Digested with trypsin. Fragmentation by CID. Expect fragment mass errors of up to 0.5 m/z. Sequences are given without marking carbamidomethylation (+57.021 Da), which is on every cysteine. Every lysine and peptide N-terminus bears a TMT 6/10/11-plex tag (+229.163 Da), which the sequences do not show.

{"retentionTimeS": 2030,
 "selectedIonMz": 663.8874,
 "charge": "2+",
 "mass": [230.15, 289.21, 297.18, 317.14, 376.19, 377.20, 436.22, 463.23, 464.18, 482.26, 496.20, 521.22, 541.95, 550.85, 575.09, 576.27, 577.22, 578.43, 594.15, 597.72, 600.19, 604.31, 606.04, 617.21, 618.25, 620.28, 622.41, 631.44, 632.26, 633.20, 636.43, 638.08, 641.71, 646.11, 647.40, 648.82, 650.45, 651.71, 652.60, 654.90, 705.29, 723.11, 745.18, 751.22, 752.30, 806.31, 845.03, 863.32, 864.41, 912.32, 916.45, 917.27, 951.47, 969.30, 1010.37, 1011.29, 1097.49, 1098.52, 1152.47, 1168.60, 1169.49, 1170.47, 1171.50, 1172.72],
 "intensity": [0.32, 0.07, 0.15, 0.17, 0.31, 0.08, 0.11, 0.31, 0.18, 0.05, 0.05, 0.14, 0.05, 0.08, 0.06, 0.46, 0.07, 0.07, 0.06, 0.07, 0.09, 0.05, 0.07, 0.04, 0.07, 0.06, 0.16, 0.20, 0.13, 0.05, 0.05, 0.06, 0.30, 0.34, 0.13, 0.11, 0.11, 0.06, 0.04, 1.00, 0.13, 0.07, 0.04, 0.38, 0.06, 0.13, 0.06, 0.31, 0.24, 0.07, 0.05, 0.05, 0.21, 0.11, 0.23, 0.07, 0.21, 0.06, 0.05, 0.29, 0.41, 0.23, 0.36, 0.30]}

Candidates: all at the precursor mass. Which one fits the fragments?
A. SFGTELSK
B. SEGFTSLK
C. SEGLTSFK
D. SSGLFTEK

A (SFGTELSK). Matching b and y ions: 14 for A, 7 for B, 4 for C and 6 for D.

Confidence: secure, 99%
What each peak is:
- a1, 289.21
- b1, 317.14
- y1, 376.19
- y1 13C, 377.20
- a2, 436.22
- y2, 463.23
- b2, 464.18
- b3, 521.22
- y3, 576.27
- y3 13C, 577.22
- b4-18, 604.31
- b4, 622.41
- prec-18^2+, 654.90
- y4, 705.29
- b5, 751.22
- b5 13C, 752.30
- y5, 806.31
- y6, 863.32
- b6, 864.41
- b7, 951.47
- y7, 1010.37
- y7 13C, 1011.29